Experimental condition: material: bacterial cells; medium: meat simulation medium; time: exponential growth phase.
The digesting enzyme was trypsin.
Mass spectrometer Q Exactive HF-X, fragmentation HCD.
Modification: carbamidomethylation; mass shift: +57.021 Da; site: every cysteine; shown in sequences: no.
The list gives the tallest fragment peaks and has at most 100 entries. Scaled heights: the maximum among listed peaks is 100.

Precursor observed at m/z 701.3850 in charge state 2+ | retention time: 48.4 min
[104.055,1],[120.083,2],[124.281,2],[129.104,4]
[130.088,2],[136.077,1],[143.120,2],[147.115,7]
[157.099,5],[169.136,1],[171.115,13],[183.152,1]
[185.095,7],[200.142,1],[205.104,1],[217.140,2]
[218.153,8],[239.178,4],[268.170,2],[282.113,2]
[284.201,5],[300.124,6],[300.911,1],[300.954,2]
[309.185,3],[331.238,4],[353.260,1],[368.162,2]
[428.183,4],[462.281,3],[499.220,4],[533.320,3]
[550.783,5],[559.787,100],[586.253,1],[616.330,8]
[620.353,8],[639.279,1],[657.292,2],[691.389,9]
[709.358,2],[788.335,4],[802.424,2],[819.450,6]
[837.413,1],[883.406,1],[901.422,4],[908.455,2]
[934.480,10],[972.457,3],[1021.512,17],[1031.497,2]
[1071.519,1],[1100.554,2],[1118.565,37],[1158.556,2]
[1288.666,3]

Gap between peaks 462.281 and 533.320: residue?
A difference of 71.039 is observed; it matches alanine (A), residue mass 71.037.

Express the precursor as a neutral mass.
1400.755 Da, which is the difference m/z − 1.00728 multiplied by 2.

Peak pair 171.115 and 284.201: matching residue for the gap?
The spacing comes out at 113.086. That corresponds to leucine or isoleucine (L/I), residue mass 113.084.

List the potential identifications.
1) IGLPSDQASAMLAK | 0.99

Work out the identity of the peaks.
- immonium M, 104.06
- y1-H2O, 129.10
- y1-NH3, 130.09
- a2, 143.12
- y1, 147.12
- int PS-CO, 157.10
- b2, 171.12
- int PS, 185.10
- y2-H2O, 200.14
- y2, 218.15
- int GLP, 268.17
- int PSD-H2O, 282.11
- b3, 284.20
- int PSD, 300.12
- y3, 331.24
- int PSDQ, 428.18
- y4, 462.28
- int PSDQA, 499.22
- y5, 533.32
- y11-H2O(2+), 550.78
- y11(2+), 559.79
- int PSDQAS, 586.25
- y12(2+), 616.33
- y6, 620.35
- y7, 691.39
- y8-NH3, 802.42
- y8, 819.45
- y9, 934.48
- y10, 1021.51
- b11, 1071.52
- y11-H2O, 1100.55
- y11, 1118.57
- y13, 1288.67
Probably mixed in: IMSYAQGFAQMR/2 at m/z 701.84, with y6 709.36, y7 837.41, y8 908.46, y10 1158.56